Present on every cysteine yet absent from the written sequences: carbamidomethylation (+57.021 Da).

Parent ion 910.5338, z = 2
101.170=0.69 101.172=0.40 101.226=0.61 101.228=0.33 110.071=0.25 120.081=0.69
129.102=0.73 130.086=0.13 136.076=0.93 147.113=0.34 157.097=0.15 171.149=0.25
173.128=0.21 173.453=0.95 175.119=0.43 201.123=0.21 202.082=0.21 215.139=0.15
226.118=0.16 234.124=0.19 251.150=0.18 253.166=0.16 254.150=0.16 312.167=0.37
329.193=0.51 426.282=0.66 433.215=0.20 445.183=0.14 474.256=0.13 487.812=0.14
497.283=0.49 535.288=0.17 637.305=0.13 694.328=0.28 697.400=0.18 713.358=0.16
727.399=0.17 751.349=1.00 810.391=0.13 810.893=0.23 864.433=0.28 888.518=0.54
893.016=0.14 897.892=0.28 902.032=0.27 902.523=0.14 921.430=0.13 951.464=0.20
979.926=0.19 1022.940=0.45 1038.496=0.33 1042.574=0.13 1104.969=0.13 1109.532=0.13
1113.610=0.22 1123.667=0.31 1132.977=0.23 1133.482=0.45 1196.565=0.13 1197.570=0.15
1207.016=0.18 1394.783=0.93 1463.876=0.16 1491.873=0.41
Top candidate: GVLRPAIATIMPTAVPGR (0.90)
Modifications: none
Mass error: +1.6 ppm
Share of listed intensity explained: 27%
Bond coverage: 7 of 17
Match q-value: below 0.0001
Organism: Sulfurospirillum multivorans
Order taken from the database: G1-V2, L3-R4, P5-I7, T9-M11, P12-V15, P16-G17
Peak labels:
y1: 175.119
y3: 329.193
y7: 697.400
y10: 1042.574
y11: 1113.610
y14: 1394.783
b2: 157.097
b4: 426.282
b11: 1123.667
b15: 1491.873
y3-NH3: 312.167
b10-H2O 2+: 487.812
a2: 129.102
a15: 1463.876
internal-VPG: 254.150

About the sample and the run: Species in the dataset: Sulfurospirillum multivorans and Sulfurospirillum cavolei NBRC 109482. Sample details: material: cells; extract: crude extract, short SDS gel cleanup. Protease for the digest: trypsin. For these measurements the instrument was Orbitrap Fusion and fragmentation was done by HCD.